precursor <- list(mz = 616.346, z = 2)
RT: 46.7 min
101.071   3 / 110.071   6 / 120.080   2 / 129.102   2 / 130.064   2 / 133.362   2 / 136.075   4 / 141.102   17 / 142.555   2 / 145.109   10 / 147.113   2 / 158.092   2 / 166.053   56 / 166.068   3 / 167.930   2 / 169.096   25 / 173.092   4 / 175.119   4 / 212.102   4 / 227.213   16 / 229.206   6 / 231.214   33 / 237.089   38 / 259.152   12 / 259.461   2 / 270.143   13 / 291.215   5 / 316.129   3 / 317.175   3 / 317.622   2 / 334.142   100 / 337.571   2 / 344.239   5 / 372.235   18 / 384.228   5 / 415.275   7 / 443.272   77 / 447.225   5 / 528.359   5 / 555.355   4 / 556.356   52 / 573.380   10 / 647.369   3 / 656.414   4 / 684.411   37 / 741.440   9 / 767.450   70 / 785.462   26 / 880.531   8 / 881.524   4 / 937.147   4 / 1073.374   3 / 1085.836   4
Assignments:
- 166.053: y1 +M[Oxidation]
- 237.089: y2 +A
- 334.142: y3 +P
- 447.225: y4 +L
- 259.152: b1 +[iTRAQ4plex]-N
- 372.235: b2 +L
- 443.272: b3 +A
- 556.356: b4 +L
- 684.411: b5 +Q
- 785.462: b6 +T
- 173.092: y2-CH4SO
- 270.143: y3-CH4SO
- 316.129: y3-H2O
- 767.450: b6-H2O
- 880.531: b7-H2O
- 881.524: b7-NH3
- 344.239: a2
- 415.275: a3
- 528.359: a4
- 656.414: a5
- 141.102: internal-PA-CO
- 169.096: internal-PA
- 101.071: imm(Q)
- 145.109: tag ion
Plausible peptides:
* [iTRAQ4plex]-NLALQTLPAM[Oxidation]	99%
Calculated mass: 1230.6764 Da
Explained intensity: 80%
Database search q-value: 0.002
Observed mass: 1230.677 Da
Termini: one end was not made by the enzyme

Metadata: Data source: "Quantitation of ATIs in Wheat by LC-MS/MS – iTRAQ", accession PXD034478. Species listed for the study: Triticum aestivum and Triticum turgidum subsp. durum. Experimental condition: material: wholemeal flour (grain); extract: total extractable protein (50% 1-propanol, Tris-HCl, DTT), tryptic peptides; itraq mix: control cultivar (114, 116) and ATI-silenced line (115, 117). The proteins were cleaved with trypsin. The mass spectrometer was Q Exactive HF.